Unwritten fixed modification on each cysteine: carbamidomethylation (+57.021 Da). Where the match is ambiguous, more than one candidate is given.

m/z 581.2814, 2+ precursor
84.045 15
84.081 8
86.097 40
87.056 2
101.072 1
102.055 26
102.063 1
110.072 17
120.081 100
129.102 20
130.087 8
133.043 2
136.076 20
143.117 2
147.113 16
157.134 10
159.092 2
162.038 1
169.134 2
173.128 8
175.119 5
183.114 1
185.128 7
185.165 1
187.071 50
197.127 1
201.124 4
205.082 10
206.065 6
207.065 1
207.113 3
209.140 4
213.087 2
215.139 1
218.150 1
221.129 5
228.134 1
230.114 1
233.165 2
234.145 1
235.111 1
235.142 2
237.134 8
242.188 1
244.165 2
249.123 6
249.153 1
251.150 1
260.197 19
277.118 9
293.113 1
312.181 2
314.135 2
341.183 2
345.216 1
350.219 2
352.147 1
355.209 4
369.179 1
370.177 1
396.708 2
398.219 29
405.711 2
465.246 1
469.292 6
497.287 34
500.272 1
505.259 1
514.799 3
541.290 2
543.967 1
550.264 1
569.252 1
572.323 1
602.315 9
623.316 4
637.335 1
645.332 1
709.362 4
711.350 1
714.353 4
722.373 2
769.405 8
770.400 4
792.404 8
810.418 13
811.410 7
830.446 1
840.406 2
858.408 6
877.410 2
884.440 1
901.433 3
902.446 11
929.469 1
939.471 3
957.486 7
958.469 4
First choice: FLHVPDTFEG - 0.95
Modifications: none | Chemical formula: C55H76N12O16 | Matched intensity: 61% | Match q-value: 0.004 | Protein match: Inter-alpha-trypsin inhibitor heavy chain H2 (ITIH2, P19823) | Measured neutral mass: 1160.548 Da | Termini: one end was not made by the enzyme | Order not fixed by the main ion series: F1-H3, P5-D6, E9-G10
Annotated peaks: 120.081 [immonium F], 187.071 [y2-H2O], 86.097 [immonium L/I], 497.287 [b4], 398.219 [b3], 102.055 [immonium E], 110.072 [immonium H], 84.045 [immonium E-H2O], 810.418 [b7], 205.082 [y2], 277.118 [int. FE], 237.134 [int. HV], 792.404 [b7-H2O], 957.486 [b8], 469.292 [a4], 249.123 [int. TF], 221.129 [int. TF-CO], 709.362 [b6], 209.140 [int. HV-CO], 939.471 [b8-H2O], 233.165 [a2], 213.087 [int. PD], 405.711 [b7^2], 314.135 [int. PDT], 350.219 [int. LHV], 396.708 [b7-H2O^2], 169.134 [int. VP-CO], 251.150 [int. LH], 197.127 [int. VP], 352.147 [y3]

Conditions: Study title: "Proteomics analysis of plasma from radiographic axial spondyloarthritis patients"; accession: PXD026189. Species sampled: Homo sapiens. Experimental condition: material: depleted plasma; treatment: adalimumab; clinical group: axial spondyloarthritis, non-responder. Protein cleavage by trypsin. Run on Q Exactive HF.